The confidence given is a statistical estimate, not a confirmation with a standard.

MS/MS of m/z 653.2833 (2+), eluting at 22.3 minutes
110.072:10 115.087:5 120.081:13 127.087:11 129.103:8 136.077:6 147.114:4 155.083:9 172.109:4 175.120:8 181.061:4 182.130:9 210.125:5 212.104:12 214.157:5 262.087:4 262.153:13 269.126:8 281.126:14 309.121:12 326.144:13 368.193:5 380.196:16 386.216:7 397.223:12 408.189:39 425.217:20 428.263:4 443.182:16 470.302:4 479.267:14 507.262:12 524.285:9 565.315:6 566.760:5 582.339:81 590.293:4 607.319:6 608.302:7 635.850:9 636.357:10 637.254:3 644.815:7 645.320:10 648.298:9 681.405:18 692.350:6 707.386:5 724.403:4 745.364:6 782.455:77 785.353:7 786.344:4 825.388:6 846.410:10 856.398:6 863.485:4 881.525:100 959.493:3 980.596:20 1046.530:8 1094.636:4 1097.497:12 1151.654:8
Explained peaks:
175.120 y1 +R
262.153 y2 +S
648.298 y6
785.353 y7 +H
856.398 y8 +A
566.760 y10^2+ +FE
110.072 Imm-H
120.081 Imm-F
Best match: (ac)-MFEAHSSPDSR
Estimated probability: 90%
Modifications: acetylation on the N-terminus; Intensity explained: 9%; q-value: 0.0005; Protein match: Anti-anti-sigma factor (C3Y92_01655, A0A4P6HI31); Observed mass: 1304.552 Da; Order taken from the database: F2-E3, S6-D9
Likely also present: GPGNVVTVPVGPGR [z=2] - b2 155.083, b3 212.104, y4 386.216, b5 425.217, b6 524.285, y6 582.339, y7 681.405, b8 724.403, y8 782.455, y9 881.525, y10 980.596, y11 1094.636, y12 1151.654

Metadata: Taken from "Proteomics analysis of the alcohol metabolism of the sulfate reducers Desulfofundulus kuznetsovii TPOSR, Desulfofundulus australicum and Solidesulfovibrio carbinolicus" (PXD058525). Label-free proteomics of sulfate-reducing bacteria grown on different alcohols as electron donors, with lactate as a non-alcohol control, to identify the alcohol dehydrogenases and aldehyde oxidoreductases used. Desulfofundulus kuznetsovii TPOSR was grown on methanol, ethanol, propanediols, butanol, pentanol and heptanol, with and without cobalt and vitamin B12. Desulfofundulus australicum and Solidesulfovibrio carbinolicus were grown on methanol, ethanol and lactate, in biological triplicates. Experimental condition: material: cells; genotype: wild type; treatment: electron donor: methanol; dose: 20 mM; medium: sulfate basal medium with cobalt and vitamin B12; time: mid-exponential phase. Cleavage enzyme: trypsin. The fragmentation method was HCD, and the measurements were made on Orbitrap Exploris 480.